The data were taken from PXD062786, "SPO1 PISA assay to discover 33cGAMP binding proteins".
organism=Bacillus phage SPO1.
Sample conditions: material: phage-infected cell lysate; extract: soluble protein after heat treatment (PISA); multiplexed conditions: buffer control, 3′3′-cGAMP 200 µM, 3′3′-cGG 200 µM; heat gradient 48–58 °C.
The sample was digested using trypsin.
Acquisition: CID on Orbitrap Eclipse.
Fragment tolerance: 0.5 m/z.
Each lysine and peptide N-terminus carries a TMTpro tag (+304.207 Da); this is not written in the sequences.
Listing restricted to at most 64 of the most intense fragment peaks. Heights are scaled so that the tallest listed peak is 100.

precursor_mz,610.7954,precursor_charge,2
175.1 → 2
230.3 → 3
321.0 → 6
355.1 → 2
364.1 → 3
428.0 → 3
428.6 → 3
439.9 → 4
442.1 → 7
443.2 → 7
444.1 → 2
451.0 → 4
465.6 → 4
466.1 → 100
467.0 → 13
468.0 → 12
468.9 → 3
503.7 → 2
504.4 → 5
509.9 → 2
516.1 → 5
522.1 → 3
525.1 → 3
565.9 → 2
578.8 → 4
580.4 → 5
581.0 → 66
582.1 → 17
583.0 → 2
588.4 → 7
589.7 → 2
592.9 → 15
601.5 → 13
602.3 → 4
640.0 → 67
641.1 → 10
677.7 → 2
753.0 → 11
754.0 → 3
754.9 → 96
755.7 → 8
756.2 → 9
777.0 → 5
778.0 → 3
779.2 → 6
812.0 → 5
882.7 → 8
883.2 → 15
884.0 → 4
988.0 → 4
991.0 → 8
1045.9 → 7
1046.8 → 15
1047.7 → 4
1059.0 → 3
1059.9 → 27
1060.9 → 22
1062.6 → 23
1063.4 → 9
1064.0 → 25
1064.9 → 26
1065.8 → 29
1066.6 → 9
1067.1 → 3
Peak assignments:
* 466.1 = y4
* 581.0 = y5 +D
* 753.0 = y7 +GD
* 525.1 = b2 +YG
* 640.0 = b3 +D
* 754.9 = b4 +D
* 812.0 = b5 +G
* 883.2 = b6 +A
* 601.5 = precursor-H2O(2+)
* 467.0 = y4+i
* 582.1 = y5+i
* 641.1 = b3+i
* 754.0 = y7+i
* 884.0 = b6+i
Hits: {"YGDDGAYR": "98%"}
Molecular formula: C47[13C]7H78N12[15N]2O18
Calculated monoisotopic mass: 1219.5794 Da
Explained intensity: 53%
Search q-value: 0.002
Precursor neutral mass: 1219.576 Da
Residues the ladder does not order: Y7-R8